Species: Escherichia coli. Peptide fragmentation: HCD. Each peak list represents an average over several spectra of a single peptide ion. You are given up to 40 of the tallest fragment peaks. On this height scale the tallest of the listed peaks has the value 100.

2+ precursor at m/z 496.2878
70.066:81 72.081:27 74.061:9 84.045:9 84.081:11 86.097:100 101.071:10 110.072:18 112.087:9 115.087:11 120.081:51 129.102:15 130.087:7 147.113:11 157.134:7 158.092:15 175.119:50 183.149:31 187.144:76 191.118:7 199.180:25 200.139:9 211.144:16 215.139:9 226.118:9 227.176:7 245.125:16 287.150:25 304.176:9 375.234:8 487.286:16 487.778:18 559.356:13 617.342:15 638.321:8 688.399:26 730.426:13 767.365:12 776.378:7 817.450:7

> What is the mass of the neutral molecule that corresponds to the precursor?
M = (m/z − 1.00728) × 2 = 990.561 Da.

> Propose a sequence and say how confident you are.
FREAILSR [99%]

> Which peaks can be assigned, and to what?
imm. E-H2O (84.045), imm. L/I (86.097), imm. R-NH3 (112.087), imm. F (120.081), y1-NH3 (158.092), y1 (175.119), internal IL-CO (199.180), internal IL (227.176), y2-NH3 (245.125), b2-NH3 (287.150), b2 (304.176), y3 (375.234), prec-H2O++ (487.286), prec-NH3++ (487.778), y5 (559.356), b5 (617.342), y6 (688.399), b6 (730.426), b7 (817.450)

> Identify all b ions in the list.
b2, b5, b6 and b7.

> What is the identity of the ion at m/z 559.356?
What appears at m/z 559.356 is y5, namely the last 5 residues (AILSR), charge 1+.

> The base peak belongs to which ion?
For m/z 86.097, the assignment is imm. L/I: the immonium ion of leucine or isoleucine.

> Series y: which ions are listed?
y1, y3, y5 and y6.